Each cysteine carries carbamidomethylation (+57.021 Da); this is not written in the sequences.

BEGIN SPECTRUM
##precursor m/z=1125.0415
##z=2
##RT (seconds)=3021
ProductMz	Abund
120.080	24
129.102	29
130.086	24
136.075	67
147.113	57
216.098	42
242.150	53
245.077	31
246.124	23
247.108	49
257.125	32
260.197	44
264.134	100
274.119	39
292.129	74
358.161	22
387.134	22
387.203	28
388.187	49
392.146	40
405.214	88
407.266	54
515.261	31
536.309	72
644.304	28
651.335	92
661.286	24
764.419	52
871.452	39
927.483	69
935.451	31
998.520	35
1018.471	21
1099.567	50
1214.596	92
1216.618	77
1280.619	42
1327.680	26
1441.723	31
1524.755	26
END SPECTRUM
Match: QYLQQM[+15.9949]NIDTAYIDEFIK [99%]
Modified residues: oxidation on M6
Chemical formula: C101H153N23O33S
Theoretical neutral mass: 2248.0722 Da
Explained intensity: 81%
Bonds covered: 14 of 17
Observed mass: 2248.068 Da
Order taken from the database: Q1-Y2, Q4-M6
Ions assigned:
* 120.08 = imm. F
* 129.10 = y(1)-H2O
* 130.09 = y(1)-NH3
* 136.08 = imm. Y
* 147.11 = y(1)
* 242.15 = int(LQ)
* 245.08 = int(DE)
* 257.13 = int(QQ)
* 260.20 = y(2)
* 264.13 = a(2)
* 274.12 = b(2)-H2O
* 292.13 = b(2)
* 358.16 = int(IDE)
* 387.20 = b(3)-H2O
* 388.19 = b(3)-NH3
* 392.15 = int(DEF)
* 405.21 = b(3)
* 407.27 = y(3)
* 515.26 = b(4)-H2O
* 536.31 = y(4)
* 644.30 = b(5)-NH3
* 651.34 = y(5)
* 764.42 = y(6)
* 927.48 = y(7)
* 998.52 = y(8)
* 1018.47 = b(8)-NH3
* 1099.57 = y(9)
* 1214.60 = y(10)
* 1327.68 = y(11)
* 1441.72 = y(12)
* 1524.76 = y(13)-CH4SO

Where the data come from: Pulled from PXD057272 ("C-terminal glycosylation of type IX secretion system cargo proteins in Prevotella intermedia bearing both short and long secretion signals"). The sample analysed here came from Prevotella intermedia ATCC 25611 = DSM 20706. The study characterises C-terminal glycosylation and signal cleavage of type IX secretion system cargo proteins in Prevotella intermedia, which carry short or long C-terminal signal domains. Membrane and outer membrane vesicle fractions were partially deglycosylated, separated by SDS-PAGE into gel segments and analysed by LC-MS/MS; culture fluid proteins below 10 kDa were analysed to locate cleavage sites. The sample: strain: ATCC 25611; medium: brain-heart infusion and tryptic soy broth with hemin, vitamin K and cysteine; time: 24 h growth. Cleavage enzyme: trypsin. Spectrometer: Orbitrap Fusion Lumos.